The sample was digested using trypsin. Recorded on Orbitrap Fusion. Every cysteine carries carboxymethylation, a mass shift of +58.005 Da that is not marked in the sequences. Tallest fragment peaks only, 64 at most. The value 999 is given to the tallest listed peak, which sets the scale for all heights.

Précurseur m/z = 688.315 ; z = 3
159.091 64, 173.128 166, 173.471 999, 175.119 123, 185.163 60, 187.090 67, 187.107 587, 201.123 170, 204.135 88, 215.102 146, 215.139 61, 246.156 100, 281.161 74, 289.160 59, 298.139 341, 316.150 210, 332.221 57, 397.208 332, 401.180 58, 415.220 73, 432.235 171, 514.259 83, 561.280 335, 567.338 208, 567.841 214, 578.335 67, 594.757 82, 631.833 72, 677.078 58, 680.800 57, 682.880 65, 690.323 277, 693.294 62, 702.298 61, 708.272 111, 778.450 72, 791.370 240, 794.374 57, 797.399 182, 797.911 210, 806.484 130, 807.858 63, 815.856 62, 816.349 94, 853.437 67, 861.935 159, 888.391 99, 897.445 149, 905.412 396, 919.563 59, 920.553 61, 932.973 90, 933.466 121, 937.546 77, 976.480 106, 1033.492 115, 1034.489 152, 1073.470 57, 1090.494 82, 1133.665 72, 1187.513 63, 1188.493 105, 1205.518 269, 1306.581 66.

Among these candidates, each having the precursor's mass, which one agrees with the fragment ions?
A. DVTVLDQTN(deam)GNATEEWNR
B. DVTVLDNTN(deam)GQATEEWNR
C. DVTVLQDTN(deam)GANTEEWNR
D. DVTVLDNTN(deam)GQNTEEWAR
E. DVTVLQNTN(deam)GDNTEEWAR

D, that is, DVTVLDNTN(deam)GQNTEEWAR. Matches among the b and y ions: 6 for A, 9 for B, 5 for C, 13 for D and 10 for E.

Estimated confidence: very strong, 98%
What each peak is: {"159.09": "immonium W", "173.13": "internal-VT-CO", "175.12": "y1+", "187.11": "a2+", "201.12": "internal-VT", "215.10": "b2+", "246.16": "y2+", "298.14": "b3-H2O+", "316.15": "b3+", "397.21": "b4-H2O+", "401.18": "internal-GQNT", "415.22": "b4+", "432.24": "y3+", "561.28": "y4+", "594.76": "y10-NH3++", "690.32": "y5+", "702.30": "y12-NH3++", "791.37": "y6+", "815.86": "y14-H2O++", "816.35": "y14-NH3++", "888.39": "y7-NH3+", "905.41": "y7+", "1073.47": "y9-NH3+", "1090.49": "y9+", "1187.51": "y10-H2O+", "1188.49": "y10-NH3+", "1205.52": "y10+", "1306.58": "y11+"}